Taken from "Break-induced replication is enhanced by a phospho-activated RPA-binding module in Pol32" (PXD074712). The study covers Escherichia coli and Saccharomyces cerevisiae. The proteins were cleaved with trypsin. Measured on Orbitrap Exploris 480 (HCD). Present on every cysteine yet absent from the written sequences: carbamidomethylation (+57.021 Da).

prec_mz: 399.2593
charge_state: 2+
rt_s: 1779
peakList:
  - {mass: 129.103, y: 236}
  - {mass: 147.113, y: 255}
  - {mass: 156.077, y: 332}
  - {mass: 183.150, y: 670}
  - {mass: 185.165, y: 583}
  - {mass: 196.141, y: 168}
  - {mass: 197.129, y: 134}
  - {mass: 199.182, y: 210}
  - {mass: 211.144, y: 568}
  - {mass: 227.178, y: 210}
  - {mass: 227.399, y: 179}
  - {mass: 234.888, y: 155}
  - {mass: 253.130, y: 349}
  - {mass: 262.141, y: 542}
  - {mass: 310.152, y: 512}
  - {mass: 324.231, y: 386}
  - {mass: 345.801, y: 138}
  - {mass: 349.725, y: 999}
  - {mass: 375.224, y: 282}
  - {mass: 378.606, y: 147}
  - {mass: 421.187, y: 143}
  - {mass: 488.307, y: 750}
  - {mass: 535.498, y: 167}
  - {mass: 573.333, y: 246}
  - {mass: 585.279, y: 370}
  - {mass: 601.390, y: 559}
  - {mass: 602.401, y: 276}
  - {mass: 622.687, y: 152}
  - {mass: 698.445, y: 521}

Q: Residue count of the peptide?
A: The peptide is 7 residues long.

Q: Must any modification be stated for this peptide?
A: No modifications to list.

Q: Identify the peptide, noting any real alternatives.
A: VPLIIDK
Confidence: 95%

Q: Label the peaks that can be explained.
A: 129.103 -> y1-H2O, 147.113 -> y1, 197.129 -> b2, 262.141 -> y2, 324.231 -> int. PLI, 349.725 -> y6^2, 375.224 -> y3, 488.307 -> y4, 601.390 -> y5, 698.445 -> y6

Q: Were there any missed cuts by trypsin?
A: There are none.

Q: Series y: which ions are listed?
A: y1, y2, y3, y4, y5 and y6.

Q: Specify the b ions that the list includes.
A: b2.

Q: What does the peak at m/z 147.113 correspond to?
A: The peak at m/z 147.113 is assigned to y1, which represents the last residue (K), charge 1+.